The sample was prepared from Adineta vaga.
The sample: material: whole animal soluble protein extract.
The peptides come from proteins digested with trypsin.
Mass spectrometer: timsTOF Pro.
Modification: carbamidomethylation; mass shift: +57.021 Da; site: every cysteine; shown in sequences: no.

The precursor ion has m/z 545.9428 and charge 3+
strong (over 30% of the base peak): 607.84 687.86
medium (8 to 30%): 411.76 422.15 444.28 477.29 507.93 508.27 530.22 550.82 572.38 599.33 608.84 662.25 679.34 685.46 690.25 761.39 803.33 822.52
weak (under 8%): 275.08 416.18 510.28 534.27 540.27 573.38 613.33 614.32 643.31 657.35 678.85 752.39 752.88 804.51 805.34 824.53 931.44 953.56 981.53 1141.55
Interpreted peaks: 275.08: int. CN; 411.76: y7(2+); 416.18: int. FMH; 422.15: b4; 444.28: y4; 477.29: y8(2+); 507.93: y12(3+); 508.27: y12(3+) isotope; 510.28: int. MHLK; 530.22: int. NFMH; 540.27: precursor-NH3(3+); 550.82: y9(2+); 572.38: y5; 599.33: y10-NH3(2+); 607.84: y10(2+); 678.85: y11-H2O(2+); 679.34: y11-NH3(2+); 685.46: y6; 687.86: y11(2+); 752.39: y12-H2O(2+); 752.88: y12-NH3(2+); 761.39: y12(2+); 804.51: y7-H2O; 822.52: y7; 953.56: y8
Plausible peptides: {"GGFCNFMHLKPISK": "confident, 99%"}
Theoretical neutral mass: 1634.8061 Da; Matched intensity: 81%; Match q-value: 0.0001